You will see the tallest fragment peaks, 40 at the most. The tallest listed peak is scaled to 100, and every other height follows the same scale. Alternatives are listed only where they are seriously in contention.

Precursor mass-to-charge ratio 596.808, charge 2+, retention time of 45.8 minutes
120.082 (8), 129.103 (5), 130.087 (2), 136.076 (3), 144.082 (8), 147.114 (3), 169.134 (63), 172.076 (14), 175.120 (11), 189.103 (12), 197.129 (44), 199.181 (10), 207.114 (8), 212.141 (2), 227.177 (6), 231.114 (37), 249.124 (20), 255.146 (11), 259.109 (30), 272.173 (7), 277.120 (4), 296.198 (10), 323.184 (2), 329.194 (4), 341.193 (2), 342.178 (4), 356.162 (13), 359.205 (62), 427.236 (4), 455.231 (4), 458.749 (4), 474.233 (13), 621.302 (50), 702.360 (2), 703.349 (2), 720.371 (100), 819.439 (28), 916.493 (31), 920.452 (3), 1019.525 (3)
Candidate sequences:
1. (+42.01)-SFPVVFDSPR | secure, 99%
Monoisotopic mass: 1191.5924 Da | Cleavages seen: 8 of 9 | Protein match: Protein-arginine deiminase type-1 (PADI1, Q9ULC6) | Residues: 365-374 | Precursor neutral mass: 1191.601 Da
Annotated peaks:
120.082 8 imm(F)
129.103 5 unknown
130.087 2 unknown
136.076 3 unknown
144.082 8 unknown
147.114 3 unknown
169.134 63 int. PV-CO
172.076 14 unknown
175.120 11 y1
189.103 12 unknown
197.129 44 int. PV
199.181 10 unknown
207.114 8 unknown
212.141 2 unknown
227.177 6 unknown
231.114 37 unknown
249.124 20 a2
255.146 11 y2-NH3
259.109 30 b2-H2O
272.173 7 y2
277.120 4 b2
296.198 10 int. PVV
323.184 2 unknown
329.194 4 unknown
341.193 2 y3-H2O
342.178 4 y3-NH3
356.162 13 b3-H2O
359.205 62 y3
427.236 4 unknown
455.231 4 b4-H2O
458.749 4 y8^2+
474.233 13 y4
621.302 50 y5
702.360 2 y6-H2O
703.349 2 y6-NH3
720.371 100 y6
819.439 28 y7
916.493 31 y8
920.452 3 unknown
1019.525 3 unknown

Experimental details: The sample material stems from Homo sapiens. Cleaved with trypsin. Fragmentation mode: HCD.